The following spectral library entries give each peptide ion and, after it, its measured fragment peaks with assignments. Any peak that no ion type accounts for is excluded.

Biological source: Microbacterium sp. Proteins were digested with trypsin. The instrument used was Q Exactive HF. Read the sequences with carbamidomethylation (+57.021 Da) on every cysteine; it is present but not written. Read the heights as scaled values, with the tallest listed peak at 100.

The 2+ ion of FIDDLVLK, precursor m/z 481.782
72.08   7.4% <imm. V>
84.08   5.6% <imm. K-NH3>
86.10   65.5% <imm. L/I>
120.08   100.0% <imm. F>
129.10   7.8% <y1-H2O>
130.09   2.2% <y1-NH3>
147.11   10.2% <y1>
233.16   52.0% <a2>
242.19   1.8% <y2-H2O>
260.20   16.4% <y2>
261.16   3.8% <b2>
344.15   19.2% <int(IDD)>
359.26   2.2% <y3>
443.21   11.7% <int(DDLV)>
472.35   1.9% <y4>
587.37   2.2% <y5>
702.40   23.9% <y6>
815.49   5.5% <y7>
Confidence: 99%

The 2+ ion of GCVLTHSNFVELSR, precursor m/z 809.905
175.12   32.8% <y1>
218.06   97.6% <b2>
317.13   89.5% <b3>
375.24   17.7% <y3>
430.21   11.9% <b4>
504.28   12.2% <y4>
603.35   10.3% <y5>
864.46   30.7% <y7>
951.49   91.4% <y8>
1088.55   100.0% <y9>
1189.60   82.6% <y10>
1302.69   41.1% <y11>
1401.73   12.0% <y12>
Confidence: 99%